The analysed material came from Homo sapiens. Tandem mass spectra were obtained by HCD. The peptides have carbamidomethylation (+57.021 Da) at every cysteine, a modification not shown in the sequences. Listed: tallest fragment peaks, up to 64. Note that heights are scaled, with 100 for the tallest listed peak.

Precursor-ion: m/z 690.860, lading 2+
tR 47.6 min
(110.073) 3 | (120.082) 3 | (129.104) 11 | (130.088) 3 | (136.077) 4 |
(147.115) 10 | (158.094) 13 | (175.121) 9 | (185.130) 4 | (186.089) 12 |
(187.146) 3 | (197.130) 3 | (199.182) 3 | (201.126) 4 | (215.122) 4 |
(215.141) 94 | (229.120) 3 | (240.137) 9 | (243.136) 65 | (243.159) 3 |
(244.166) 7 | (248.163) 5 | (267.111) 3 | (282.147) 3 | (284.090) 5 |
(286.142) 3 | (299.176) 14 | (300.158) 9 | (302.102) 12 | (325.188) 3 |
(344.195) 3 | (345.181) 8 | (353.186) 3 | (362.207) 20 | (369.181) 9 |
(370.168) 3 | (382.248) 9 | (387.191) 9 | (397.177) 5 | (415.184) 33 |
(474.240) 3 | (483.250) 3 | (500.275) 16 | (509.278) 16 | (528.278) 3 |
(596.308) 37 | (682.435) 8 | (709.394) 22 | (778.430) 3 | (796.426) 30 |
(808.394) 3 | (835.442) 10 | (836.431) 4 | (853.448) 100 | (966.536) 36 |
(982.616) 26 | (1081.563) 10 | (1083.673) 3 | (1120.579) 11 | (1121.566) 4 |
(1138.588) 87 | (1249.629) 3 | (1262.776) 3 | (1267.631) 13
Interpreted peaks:
  147.115 y1
  248.163 y2
  362.207 y3
  509.278 y4
  596.308 y5
  709.394 y6
  796.426 y7
  853.448 y8
  966.536 y9
  1081.563 y10
  1138.588 y11
  1267.631 y12
  243.136 b2
  300.158 b3
  415.184 b4
  129.104 y1-H2O
  130.088 y1-NH3
  344.195 y3-H2O
  345.181 y3-NH3
  835.442 y8-H2O
  836.431 y8-NH3
  1120.579 y11-H2O
  1121.566 y11-NH3
  1249.629 y12-H2O
  282.147 b3-H2O
  397.177 b4-H2O
  215.141 a2
  387.191 a4
  201.126 int. SL
  229.120 int. DL
  284.090 int. EGD-H2O
  286.142 int. GDL
  302.102 int. EGD
  120.082 immonium F
Leading candidate: LEGDLGSLSFNTK
Est. probability: 99%
Modified residues: none; Chemical formula: C60H97N15O22; Monoisotopic mass: 1379.6933 Da; Backbone bonds with an ion: 12 of 12; Protein match: Dynein axonemal assembly factor 8 (DNAAF8, Q8IYS4); Observed mass: 1379.705 Da